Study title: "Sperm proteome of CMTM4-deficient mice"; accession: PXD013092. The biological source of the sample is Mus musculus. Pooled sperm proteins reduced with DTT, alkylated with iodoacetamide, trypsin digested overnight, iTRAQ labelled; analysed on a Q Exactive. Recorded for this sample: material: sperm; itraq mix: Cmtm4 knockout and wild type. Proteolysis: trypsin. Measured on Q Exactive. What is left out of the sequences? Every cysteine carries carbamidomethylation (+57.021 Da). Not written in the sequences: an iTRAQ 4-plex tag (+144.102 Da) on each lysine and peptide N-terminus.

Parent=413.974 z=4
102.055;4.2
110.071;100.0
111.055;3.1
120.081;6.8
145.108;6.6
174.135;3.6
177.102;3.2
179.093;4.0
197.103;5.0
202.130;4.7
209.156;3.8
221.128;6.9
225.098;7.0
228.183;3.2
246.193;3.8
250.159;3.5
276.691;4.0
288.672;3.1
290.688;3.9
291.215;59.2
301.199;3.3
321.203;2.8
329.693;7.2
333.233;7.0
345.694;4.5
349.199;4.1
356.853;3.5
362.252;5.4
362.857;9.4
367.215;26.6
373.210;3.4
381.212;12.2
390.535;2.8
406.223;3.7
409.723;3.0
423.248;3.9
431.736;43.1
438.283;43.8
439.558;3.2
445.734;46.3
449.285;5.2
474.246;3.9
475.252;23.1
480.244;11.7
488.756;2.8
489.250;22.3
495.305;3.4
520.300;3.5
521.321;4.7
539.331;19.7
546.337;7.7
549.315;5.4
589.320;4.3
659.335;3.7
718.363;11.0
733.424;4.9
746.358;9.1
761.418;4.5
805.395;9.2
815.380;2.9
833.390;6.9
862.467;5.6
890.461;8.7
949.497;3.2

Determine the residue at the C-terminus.
K, lysine.

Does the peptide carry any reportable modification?
Yes, this peptide carries methylation on R4.

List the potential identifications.
GFGR[Methyl]GGAESHTFK
Probability correct: 0.90
Also possible: nothing close

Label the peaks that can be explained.
102.055 Imm-E | 110.071 Imm-H | 120.081 Imm-F | 145.108 intact tag | 174.135 a1 | 197.103 int(SH-CO) | 202.130 b1 | 225.098 int(SH) | 288.672 b4++ | 291.215 y1 | 321.203 a2 | 329.693 y4-H2O++ | 345.694 b6++ | 349.199 b2 | 373.210 y5-H2O++ | 381.212 b7++ | 406.223 b3 | 438.283 y2 | 445.734 b8++ | 480.244 b9-H2O++ | 489.250 b9++ | 521.321 y3-H2O | 539.331 y3 | 733.424 a7 | 761.418 b7 | 862.467 a8 | 890.461 b8

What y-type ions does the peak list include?
y1, y2 and y3.

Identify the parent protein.
Cysteine-rich protein 1 (Crip1, P63254), residues 65 to 77.

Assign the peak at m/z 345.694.
The peak at m/z 345.694 is b6++: the first 6 residues (GFGRGG), charge 2+.

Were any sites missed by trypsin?
None were missed.